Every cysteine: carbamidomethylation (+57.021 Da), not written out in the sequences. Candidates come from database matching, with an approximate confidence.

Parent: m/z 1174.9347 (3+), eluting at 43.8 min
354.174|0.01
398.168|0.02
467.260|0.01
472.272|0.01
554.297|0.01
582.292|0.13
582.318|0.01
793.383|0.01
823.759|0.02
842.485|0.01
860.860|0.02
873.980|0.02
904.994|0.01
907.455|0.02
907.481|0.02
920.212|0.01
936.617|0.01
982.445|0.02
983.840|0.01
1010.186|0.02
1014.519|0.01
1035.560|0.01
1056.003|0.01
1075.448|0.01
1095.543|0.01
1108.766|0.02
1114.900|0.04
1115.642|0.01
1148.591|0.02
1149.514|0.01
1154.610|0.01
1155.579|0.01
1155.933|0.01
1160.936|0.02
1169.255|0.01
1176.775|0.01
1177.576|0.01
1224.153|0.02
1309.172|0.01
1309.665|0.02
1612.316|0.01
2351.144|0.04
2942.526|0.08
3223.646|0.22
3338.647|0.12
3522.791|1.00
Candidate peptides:
1) ALDPNAPNIGIVSAYNDM[Oxidation]LSAHQPLEAYPALIK (low)
Precursor neutral mass: 3521.782 Da
Labelled peaks:
precursor: 3522.791
y30: 3223.646
b6: 582.292
y31: 3338.647
y24 2+ M+1: 1309.665
int. DPNA: 398.168
b8: 793.383
precursor-NH3 3+: 1169.255
y30 2+: 1612.316
y19 2+: 1095.543
y24 2+: 1309.172

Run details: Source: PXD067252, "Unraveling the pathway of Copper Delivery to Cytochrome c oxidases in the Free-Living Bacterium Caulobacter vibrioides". Biological source: Caulobacter vibrioides NA1000. Recorded for this sample: strain: NA1000; material: whole cells. Protease for the digest: trypsin. The instrument used was timsTOF Pro.